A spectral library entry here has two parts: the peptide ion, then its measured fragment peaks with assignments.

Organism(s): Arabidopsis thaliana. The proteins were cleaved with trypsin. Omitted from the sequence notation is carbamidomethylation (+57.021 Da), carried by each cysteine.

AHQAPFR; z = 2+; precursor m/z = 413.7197
68.201 ... 27; 68.205 ... 17; 70.066 ... 25 "imm P"; 71.086 ... 7; 72.081 ... 49; 84.081 ... 36; 86.097 ... 23; 88.040 ... 10;
110.071 ... 48 "imm H"; 112.087 ... 7 "imm R-NH3"; 129.102 ... 97; 130.086 ... 12; 136.087 ... 8; 147.114 ... 8; 166.061 ... 28; 175.120 ... 25 "y1";
181.108 ... 32 "a2"; 192.077 ... 32; 200.140 ... 21; 209.103 ... 100 "b2"; 221.104 ... 9; 249.098 ... 22; 267.108 ... 8; 331.210 ... 7;
337.162 ... 13 "b3"; 360.683 ... 8; 361.733 ... 9; 363.683 ... 8; 378.199 ... 34 "y6 2+"; 402.214 ... 8 "y3-NH3"; 404.720 ... 7 "precursor-H2O 2+"; 419.237 ... 12 "y3";
446.232 ... 10; 461.274 ... 7; 490.279 ... 29 "y4"; 559.320 ... 11; 598.264 ... 19; 600.325 ... 7; 601.313 ... 11 "y5-NH3"; 618.335 ... 50 "y5"
ID confidence: 99%